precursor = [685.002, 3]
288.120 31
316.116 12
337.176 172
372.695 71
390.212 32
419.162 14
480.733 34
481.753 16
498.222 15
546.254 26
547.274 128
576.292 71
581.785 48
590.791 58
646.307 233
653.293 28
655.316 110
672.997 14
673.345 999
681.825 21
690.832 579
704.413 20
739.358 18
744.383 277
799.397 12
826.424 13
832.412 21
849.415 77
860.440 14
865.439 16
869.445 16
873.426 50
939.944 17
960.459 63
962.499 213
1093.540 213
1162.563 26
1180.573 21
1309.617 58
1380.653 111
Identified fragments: 390.212 [y3]; 576.292 [y4]; 673.345 [y5]; 337.176 [y5 2+]; 744.383 [y6]; 372.695 [y6 2+]; 873.426 [y7]; 960.459 [y8]; 480.733 [y8 2+]; 546.254 [y9 2+]; 869.445 [y15 2+]; 316.116 [b3]; 653.293 [b6]; 849.415 [b8]; 962.499 [b9]; 481.753 [b9 2+]; 1093.540 [b10]; 547.274 [b10 2+]; 1180.573 [b11]; 590.791 [b11 2+]; 1309.617 [b12]; 655.316 [b12 2+]; 1380.653 [b13]; 690.832 [b13 2+]; 739.358 [b14 2+]; 939.944 [b17 2+]; 860.440 [y15-H2O 2+]; 498.222 [b5-H2O]; 1162.563 [b11-H2O]; 581.785 [b11-H2O 2+]; 646.307 [b12-H2O 2+]; 681.825 [b13-H2O 2+]; 288.120 [a3]; 419.162 [int(MSEA)]
Putative peptide: (fo)-SEASLHPVLMSEAPWNTR - uncertain or S(fo)EASLHPVLMSEAPWNTR - outside chance
Observed mass: 2051.984 Da

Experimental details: The sample material stems from Mus musculus. Recorded for this sample: strain: mouse embryonic stem cells; material: nuclear extract; treatment: DSSO cross-linking; extract: anti-ARID1A immunoprecipitation, high-pH reversed-phase fractionated. Digestion: trypsin. The instrument was Orbitrap Fusion Lumos, and the fragmentation method was CID.